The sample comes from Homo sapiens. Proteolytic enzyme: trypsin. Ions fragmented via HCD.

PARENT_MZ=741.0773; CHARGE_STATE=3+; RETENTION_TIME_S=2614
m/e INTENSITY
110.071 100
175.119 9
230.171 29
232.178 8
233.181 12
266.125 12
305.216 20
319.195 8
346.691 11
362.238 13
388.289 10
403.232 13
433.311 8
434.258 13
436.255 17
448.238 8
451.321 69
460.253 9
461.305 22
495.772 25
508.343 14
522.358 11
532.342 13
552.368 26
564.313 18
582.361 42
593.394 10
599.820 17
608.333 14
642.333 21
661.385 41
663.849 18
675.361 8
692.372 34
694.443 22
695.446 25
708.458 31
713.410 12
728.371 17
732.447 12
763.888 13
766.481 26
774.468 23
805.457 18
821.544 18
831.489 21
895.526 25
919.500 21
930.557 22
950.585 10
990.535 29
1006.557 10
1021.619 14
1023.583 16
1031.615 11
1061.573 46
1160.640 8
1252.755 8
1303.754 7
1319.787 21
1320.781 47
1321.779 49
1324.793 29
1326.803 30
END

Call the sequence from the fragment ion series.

Converting the precursor at m/z 741.0773 (3+) to neutral mass gives 2220.210 Da.

Stepping through the y ions from the C-terminus, beginning from water plus a proton (19.018):
y1 451.321: +432.303 = K(+304.21)
y2 582.361: +131.040 = M
y3 695.446: +113.085 = L/I
y4 766.481: +71.035 = A
y5 895.526: +129.045 = E
y6 1023.583: +128.057 = Q
y7 1160.640: +137.057 = H
MH+ - last y ion: 1060.58 = a gap (residues unknown)

Start at 1.007 (a proton) and follow the b series from the N-terminus:
b1 436.255: +435.248 = M with the terminal +304.21
b2 564.313: +128.058 = Q
b3 692.372: +128.059 = Q
b4 805.457: +113.085 = L/I
b5 919.500: +114.043 = N
b6 990.535: +71.035 = A
b7 1061.573: +71.038 = A

The peptide comes out as (tmtpro)-MQQLNAAHQEALMK(tmtpro), calculated mass 2220.200 Da. These steps cannot tell L from I.

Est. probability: 0.99
Fragment ions:
110.071: H immonium
266.125: internal HQ
305.216: whole tag
433.311: y(1)-H2O
436.255: b(1)
451.321: y(1)
564.313: b(2)
582.361: y(2)
599.820: b(8)^2
663.849: b(9)^2
692.372: b(3)
695.446: y(3)
728.371: b(10)^2
763.888: b(11)^2
766.481: y(4)
805.457: b(4)
895.526: y(5)
919.500: b(5)
990.535: b(6)
1006.557: y(6)-NH3
1023.583: y(6)
1061.573: b(7)
1160.640: y(7)